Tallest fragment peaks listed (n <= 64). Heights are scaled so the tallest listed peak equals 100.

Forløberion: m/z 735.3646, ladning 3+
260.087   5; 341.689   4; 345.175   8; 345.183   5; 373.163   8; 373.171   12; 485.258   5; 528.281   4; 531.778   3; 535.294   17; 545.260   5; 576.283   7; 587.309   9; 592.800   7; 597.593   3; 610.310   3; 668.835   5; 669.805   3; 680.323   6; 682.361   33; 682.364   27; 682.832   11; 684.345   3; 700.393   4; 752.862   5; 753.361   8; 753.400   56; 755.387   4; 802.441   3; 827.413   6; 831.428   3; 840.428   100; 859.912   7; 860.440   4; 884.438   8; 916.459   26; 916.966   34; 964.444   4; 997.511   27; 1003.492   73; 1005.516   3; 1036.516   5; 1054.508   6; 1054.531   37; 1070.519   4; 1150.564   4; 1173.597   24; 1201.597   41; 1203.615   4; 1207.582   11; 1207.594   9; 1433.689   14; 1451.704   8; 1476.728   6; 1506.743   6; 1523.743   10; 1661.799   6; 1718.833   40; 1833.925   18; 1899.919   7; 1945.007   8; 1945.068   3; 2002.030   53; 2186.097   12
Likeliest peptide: DSGIIGHFGLGFYSAFMVASK (99%)
Matched intensity: 75% | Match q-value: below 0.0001 | Protein's organism: Chryseobacterium nematophagum | Stretches of unproven order: D1-S2, H7-F8, M17-V18, A19-K21
Fragment matches: b_3 at 260.087; y_6²⁺ at 341.689; a_4 at 345.175; b_4 at 373.171; y_5 at 535.294; y_6 at 682.361; b_13²⁺ at 682.832; b_15-H2O²⁺ at 752.862; b_15-H2O²⁺ 13C at 753.361; y_7 at 753.400; b_8 at 827.413; y_8 at 840.428; y_16²⁺ at 859.912; b_9 at 884.438; y_17²⁺ at 916.459; y_17²⁺ 13C at 916.966; b_10 at 997.511; y_9 at 1003.492; b_11-H2O at 1036.516; b_11 at 1054.531; y_10 at 1150.564; b_12 at 1201.597; y_11 at 1207.582; b_14-H2O at 1433.689; b_14 at 1451.704; y_14-H2O at 1506.743; y_15 at 1661.799; y_16 at 1718.833; b_18 at 1899.919; y_18 at 1945.007; y_19 at 2002.030

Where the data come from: Species of origin: Chryseobacterium nematophagum. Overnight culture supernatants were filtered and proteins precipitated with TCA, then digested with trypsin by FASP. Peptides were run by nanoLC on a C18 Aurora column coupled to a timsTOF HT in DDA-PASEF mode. Sample details: material: culture supernatant (secreted proteins); time: overnight culture; extract: TCA precipitation. The proteins underwent trypsin digestion. What were the spectra measured on? timsTOF HT.